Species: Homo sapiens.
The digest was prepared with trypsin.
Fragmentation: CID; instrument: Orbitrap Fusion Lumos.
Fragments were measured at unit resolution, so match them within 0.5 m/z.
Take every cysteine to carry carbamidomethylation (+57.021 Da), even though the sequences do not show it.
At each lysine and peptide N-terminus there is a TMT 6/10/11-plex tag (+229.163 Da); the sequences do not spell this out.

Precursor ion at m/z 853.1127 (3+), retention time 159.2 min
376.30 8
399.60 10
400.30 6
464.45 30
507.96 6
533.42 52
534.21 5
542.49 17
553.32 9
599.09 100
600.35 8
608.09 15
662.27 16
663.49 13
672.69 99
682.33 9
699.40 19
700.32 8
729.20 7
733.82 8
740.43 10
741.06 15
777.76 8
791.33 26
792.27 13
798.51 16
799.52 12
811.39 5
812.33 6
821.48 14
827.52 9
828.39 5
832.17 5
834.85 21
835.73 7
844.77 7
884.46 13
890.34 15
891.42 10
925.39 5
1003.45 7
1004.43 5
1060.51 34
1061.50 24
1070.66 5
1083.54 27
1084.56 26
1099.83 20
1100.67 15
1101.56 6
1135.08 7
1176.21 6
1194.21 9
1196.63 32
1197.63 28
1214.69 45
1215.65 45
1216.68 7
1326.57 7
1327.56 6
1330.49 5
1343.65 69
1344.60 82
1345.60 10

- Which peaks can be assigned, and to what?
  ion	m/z
y4	533.42
y5	662.27
y6	791.33
y7	890.34
y8	1003.45
y9	1060.51
y12	1343.65
y12^2	672.69
b3	600.35
b4	699.40
b5	798.51
b6^2	464.45
b9	1214.69
b9^2	608.09
b14^2	834.85
b15^2	884.46
b4-NH3	682.33
b8-H2O	1083.54
b9-H2O	1196.63
b12-H2O^2	740.43
b4+i	700.32
y6+i	792.27
y7+i	891.42
y8+i	1004.43
y9+i	1061.50

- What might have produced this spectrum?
  QLEVVESSIPSVGLVEENEDR 99%